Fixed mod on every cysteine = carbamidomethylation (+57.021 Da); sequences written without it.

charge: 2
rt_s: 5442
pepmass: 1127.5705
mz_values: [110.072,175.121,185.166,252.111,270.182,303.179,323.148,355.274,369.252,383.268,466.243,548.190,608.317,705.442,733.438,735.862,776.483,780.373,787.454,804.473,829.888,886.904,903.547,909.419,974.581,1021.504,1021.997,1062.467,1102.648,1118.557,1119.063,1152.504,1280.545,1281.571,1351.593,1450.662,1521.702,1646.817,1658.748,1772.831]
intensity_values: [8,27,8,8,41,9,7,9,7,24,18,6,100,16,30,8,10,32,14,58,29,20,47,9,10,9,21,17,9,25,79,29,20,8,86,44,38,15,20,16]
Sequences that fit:
  VLGLVNHAVAQNEEGDAAYQR (0.99)
Elemental formula: C96H152N30O33; Calculated monoisotopic mass: 2253.1138 Da; Explained intensity: 95%; Cleavages seen: 16 of 20; From protein: Enoyl-CoA hydratase domain-containing protein 2, mitochondrial (ECHDC2, Q86YB7); Residues: 203-223; Taxon: Homo sapiens; Observed mass: 2253.126 Da
Marked peaks: {"Imm-H": 110.072, "y1": 175.121, "a2": 185.166, "internal-NH": 252.111, "b3": 270.182, "y2": 303.179, "internal-NHA": 323.148, "a4": 355.274, "b4": 383.268, "y3": 466.243, "y5": 608.317, "a7": 705.442, "b7": 733.438, "a8": 776.483, "y7": 780.373, "b8-NH3": 787.454, "b8": 804.473, "y15 2+": 829.888, "y16 2+": 886.904, "b9": 903.547, "y8": 909.419, "b10": 974.581, "y19 2+": 1021.504, "y19 2+ M+1": 1021.997, "b11": 1102.648, "p-H2O 2+": 1118.557, "p-NH3 2+": 1119.063, "y10": 1152.504, "y11": 1280.545, "y12": 1351.593, "y13": 1450.662, "y14": 1521.702, "b16": 1646.817, "y15": 1658.748, "y16": 1772.831}

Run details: This sample is of Homo sapiens origin. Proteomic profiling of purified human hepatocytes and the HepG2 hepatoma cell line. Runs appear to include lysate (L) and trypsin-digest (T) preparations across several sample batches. Fragment ions were generated by HCD.